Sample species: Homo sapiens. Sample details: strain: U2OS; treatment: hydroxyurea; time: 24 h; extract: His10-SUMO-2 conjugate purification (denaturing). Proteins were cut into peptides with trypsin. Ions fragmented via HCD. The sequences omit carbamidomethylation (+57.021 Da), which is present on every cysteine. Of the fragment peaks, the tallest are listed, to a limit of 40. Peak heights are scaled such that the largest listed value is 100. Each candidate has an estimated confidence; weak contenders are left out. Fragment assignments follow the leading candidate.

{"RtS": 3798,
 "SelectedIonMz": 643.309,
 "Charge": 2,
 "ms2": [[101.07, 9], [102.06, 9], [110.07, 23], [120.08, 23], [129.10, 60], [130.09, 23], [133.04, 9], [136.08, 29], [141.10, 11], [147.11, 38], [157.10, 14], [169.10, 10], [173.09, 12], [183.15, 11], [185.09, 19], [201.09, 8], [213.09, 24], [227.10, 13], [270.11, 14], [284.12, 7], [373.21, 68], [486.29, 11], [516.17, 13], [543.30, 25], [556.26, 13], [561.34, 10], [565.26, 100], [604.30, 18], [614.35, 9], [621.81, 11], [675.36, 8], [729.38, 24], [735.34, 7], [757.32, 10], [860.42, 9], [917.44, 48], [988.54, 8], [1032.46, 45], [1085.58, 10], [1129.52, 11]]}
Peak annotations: y1 +K at 147.11, y3 +PE at 373.21, y4 +L at 486.29, y5 +Q at 614.35, y6 +D at 729.38, y7 +M at 860.42, y8 +G at 917.44, y9 +D at 1032.46, y10 +P at 1129.52, y10(2+) at 565.26, b1 +[Carbamyl]-L at 157.10, y1-17 at 130.09, y10-18(2+) at 556.26, a1 at 129.10, PD-28 internal at 185.09, PD internal at 213.09, PE internal at 227.10, PDG internal at 270.11, PDGMD internal at 516.17, immonium Q at 101.07, immonium E at 102.06
Candidate peptides: {"[Carbamyl]-LPDGMDQLPEK": "99%"}
Modified residues: carbamylation on the N-terminus
Elemental formula: C54H88N14O20S
Calculated monoisotopic mass: 1284.6020 Da
Intensity explained: 70%
Organism: Homo sapiens
Precursor neutral mass: 1284.603 Da
Order not shown by the fragments: P9-E10